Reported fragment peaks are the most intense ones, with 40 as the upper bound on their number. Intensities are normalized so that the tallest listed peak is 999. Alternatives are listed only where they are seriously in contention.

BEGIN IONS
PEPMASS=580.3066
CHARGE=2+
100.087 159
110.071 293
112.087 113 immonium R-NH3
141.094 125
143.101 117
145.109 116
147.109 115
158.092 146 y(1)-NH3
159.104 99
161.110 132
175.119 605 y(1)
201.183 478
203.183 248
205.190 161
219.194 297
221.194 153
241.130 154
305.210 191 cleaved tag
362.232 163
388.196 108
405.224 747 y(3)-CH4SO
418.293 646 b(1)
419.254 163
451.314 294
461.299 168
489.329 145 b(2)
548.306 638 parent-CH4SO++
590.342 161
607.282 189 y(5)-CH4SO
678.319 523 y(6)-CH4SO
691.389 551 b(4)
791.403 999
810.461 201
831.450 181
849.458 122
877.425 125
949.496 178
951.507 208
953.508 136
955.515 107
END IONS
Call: [+304.2054]-LASDFM[+15.9949]R
Certainty: very high
Alternatives: none in contention
Modifications: an iTRAQ 8-plex tag on the N-terminus and oxidation on M6 | Elemental formula: C43[13C]7H82N13[15N]O15S | Theoretical neutral mass: 1158.6010 Da | Precursor mass error: -2.0 ppm | Order taken from the database: S3-D4, F5-M6

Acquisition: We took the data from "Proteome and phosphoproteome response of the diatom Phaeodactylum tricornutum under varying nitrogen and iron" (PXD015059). Origin (species): Phaeodactylum tricornutum. Sample conditions: material: cells. Protein cleavage by trypsin. What were the spectra measured on? LTQ Orbitrap Velos.